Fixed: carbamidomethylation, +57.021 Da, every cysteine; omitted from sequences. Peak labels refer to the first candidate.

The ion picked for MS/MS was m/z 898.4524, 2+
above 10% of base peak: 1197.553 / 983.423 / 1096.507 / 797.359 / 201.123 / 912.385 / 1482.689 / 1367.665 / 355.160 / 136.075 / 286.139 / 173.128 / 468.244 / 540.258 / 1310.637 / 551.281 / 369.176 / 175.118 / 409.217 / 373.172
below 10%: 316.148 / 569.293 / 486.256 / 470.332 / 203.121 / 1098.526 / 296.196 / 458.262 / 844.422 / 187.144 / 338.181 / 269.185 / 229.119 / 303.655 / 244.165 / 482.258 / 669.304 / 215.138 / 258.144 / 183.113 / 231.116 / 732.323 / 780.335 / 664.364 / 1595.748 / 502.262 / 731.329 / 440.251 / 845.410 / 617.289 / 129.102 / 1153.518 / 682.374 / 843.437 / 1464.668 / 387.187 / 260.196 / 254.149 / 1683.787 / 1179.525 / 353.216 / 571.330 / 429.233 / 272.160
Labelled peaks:
1197.553  y10
983.423  y8
1096.507  y9
797.359  y6
201.123  b2
912.385  y7
1482.689  y13
1367.665  y12
136.075  immonium Y
286.139  int. IDG
173.128  a2
468.244  b5-H2O
540.258  y4
1310.637  y11
175.118  y1
409.217  y3
373.172  int. SIDG
316.148  int. SID
486.256  b5
296.196  b3-H2O
458.262  a5
187.144  int. LT-CO
338.181  y2
229.119  int. ID
669.304  y5
215.138  int. LT
183.113  b2-H2O
780.335  y6-NH3
682.374  b7-H2O
1464.668  y13-H2O
387.187  int. DGLT
254.149  int. GLT-H2O
429.233  b4
272.160  int. GLT
Matches:
- ISIDGLTLADQEMAYR, very high, 99%
Mods: none
Chemical formula: C77H126N20O27S
Theoretical neutral mass: 1794.8822 Da
Mass error: +4.5 ppm
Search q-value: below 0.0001
Protein match: ABC transporter ATP-binding protein (IGS65_005805, A0AAX1K0Q1)
Species: Streptococcus mutans
Residues the ladder does not order: I1-S2

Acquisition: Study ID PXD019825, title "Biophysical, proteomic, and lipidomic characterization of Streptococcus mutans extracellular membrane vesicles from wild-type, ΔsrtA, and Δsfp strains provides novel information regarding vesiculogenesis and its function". The sample originates from Streptococcus mutans serotype C. Conditions of this sample: material: cytoplasmic membrane; medium: Terleckyj defined medium; genotype: wild type. Digestion enzyme: trypsin. What were the spectra measured on? Q Exactive HF.